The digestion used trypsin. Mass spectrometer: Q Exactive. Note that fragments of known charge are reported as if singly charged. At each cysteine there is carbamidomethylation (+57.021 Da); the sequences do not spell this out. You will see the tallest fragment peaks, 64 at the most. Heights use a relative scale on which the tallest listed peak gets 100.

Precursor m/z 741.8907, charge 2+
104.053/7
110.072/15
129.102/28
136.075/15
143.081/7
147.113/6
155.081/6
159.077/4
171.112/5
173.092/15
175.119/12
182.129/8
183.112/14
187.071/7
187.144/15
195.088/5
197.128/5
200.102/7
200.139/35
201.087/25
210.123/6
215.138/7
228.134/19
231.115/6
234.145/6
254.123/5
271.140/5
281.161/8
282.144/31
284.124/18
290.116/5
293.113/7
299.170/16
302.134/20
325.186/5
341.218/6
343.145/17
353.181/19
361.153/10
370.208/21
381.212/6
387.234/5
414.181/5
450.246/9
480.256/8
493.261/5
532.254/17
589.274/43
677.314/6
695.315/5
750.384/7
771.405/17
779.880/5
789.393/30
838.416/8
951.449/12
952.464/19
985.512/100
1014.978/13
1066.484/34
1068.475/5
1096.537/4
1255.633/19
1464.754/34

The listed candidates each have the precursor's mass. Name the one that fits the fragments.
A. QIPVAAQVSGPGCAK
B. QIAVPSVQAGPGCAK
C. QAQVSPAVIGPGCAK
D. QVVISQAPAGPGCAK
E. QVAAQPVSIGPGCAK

(E)

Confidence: 99%
Peak annotations:
mz,ion
129.102,y1-H2O
143.081,int(AA)
147.113,y1
155.081,int(GP)
171.112,int(VA)
197.128,int(PV)
200.102,int(AQ)
200.139,a2
210.123,b2-H2O
228.134,b2
271.140,int(AAQ)
281.161,b3-H2O
282.144,b3-NH3
299.170,b3
325.186,int(QPV)
353.181,b4-NH3
361.153,y3-NH3
370.208,b4
480.256,b5-H2O
493.261,y10^2+
532.254,y5
589.274,y6
789.393,y8
985.512,y10
1096.537,y11-NH3
1255.633,y13